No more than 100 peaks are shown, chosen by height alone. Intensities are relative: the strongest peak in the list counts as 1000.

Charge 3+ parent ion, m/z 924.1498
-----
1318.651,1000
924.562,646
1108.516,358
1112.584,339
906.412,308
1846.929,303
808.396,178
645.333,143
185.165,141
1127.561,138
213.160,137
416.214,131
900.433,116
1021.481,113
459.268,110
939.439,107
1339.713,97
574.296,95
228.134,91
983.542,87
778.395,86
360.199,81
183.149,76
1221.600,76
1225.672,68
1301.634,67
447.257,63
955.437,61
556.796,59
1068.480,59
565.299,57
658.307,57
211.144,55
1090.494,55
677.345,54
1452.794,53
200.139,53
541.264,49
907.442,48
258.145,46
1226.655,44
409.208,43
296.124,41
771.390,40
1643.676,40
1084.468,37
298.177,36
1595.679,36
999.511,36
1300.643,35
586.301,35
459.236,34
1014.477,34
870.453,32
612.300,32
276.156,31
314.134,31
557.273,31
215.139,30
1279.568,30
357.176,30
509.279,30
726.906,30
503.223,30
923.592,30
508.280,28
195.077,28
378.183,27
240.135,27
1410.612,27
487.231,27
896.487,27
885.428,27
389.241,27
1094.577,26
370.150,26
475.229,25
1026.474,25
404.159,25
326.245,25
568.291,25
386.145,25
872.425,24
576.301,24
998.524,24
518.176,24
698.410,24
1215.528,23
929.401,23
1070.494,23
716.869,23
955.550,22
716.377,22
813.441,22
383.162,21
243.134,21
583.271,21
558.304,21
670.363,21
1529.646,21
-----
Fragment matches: {"183.149": "internal LP-CO", "185.165": "a2", "200.139": "internal IN-CO", "211.144": "internal LP", "213.160": "b2", "215.139": "internal IE-CO", "228.134": "internal IN", "243.134": "internal IE", "258.145": "y2-NH3", "298.177": "internal PIS", "326.245": "b3", "357.176": "internal EIN", "447.257": "y4", "541.264": "internal PISNE", "556.796": "b10 2+", "576.301": "y5", "670.363": "b12 2+", "677.345": "y6", "698.410": "b6", "716.377": "y13 2+", "726.906": "b13 2+", "778.395": "y7", "813.441": "b7", "870.453": "b8", "907.442": "y8", "955.550": "a9", "983.542": "b9", "1021.481": "y9", "1090.494": "y10-H2O", "1094.577": "b10-H2O", "1108.516": "y10", "1112.584": "b10", "1221.600": "y11", "1225.672": "b11", "1300.643": "y12-H2O", "1301.634": "y12-NH3", "1318.651": "y12", "1339.713": "b12", "1452.794": "b13"}
ID: LVIEKDDGIEINLPISNETTETAQK
Estimated confidence: high
Other candidates: nothing close
Elemental formula: C119H200N30O45
Precursor error: -0.3 ppm
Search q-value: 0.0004
From protein: Protein DOS2 (DOS2, P54858)
Residues the ladder does not order: L1-V2, E4-D6, T22-K25

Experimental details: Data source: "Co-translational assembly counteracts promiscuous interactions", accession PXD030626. The sample originates from Saccharomyces cerevisiae. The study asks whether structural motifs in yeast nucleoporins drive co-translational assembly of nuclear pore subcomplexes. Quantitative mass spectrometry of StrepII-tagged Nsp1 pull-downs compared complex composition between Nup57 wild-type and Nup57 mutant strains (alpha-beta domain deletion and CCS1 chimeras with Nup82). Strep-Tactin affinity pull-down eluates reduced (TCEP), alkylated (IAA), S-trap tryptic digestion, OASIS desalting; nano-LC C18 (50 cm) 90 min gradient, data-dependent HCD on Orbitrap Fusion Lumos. Sample details: material: affinity pull-down eluate. Digestion of the proteins employed trypsin. Acquisition instrument: Orbitrap Fusion Lumos. The software merged each recognised isotope cluster into one peak at charge 1.